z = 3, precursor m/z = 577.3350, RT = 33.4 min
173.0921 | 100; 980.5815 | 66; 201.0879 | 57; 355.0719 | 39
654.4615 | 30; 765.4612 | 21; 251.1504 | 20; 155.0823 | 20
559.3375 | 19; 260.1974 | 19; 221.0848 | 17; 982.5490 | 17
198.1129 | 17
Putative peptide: AESVIIHPNDPILALK 90%
PTMs: none
Mass error: +3.3 ppm
Cleavages seen: 4 of 15
Interpreted peaks:
173.0921	a2
201.0879	b2
251.1504	internal-IH
260.1974	y2
654.4615	y6
765.4612	y14^2+
980.5815	y9

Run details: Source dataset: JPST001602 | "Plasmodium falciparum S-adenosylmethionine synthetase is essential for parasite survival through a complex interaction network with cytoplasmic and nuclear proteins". Experimental condition: organism: Plasmodium falciparum; strain: NF54; extract: streptavidin pull-down of biotinylated proteins; method: nanoLC-MS/MS Orbitrap Exploris 480 DDA positive mode. The sample was digested using trypsin. Peptides were fragmented with HCD.